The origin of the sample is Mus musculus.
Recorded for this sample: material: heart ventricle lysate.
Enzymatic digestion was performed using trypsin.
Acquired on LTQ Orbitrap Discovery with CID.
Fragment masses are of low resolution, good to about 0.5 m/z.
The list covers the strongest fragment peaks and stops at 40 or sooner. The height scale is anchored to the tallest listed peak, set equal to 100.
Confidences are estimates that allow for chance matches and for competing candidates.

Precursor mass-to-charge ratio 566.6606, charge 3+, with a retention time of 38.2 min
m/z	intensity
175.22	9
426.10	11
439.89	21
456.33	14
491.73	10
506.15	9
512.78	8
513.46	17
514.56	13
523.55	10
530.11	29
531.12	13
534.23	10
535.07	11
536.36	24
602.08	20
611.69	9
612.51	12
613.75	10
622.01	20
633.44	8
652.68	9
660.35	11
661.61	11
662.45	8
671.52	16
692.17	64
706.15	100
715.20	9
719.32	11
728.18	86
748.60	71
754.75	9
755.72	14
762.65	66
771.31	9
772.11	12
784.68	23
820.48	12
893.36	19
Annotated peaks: 175.22 y_1, 439.89 b_7^2, 456.33 y_4, 513.46 y_5, 602.08 y_10^2, 622.01 b_10^2, 652.68 b_5, 660.35 y_6, 661.61 b_11-H2O^2, 706.15 b_12^2, 762.65 b_13^2, 820.48 y_7
Interpretation: LLIRRPEC(+57.02)FGPALR
Reliability: 99%
Modifications: carbamidomethylation on C8 | Molecular formula: C76H128N24O18S | Calculated mass: 1696.9559 Da | Mass error: +2.4 ppm | Share of listed intensity explained: 37% | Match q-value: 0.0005 | Observed mass: 1696.960 Da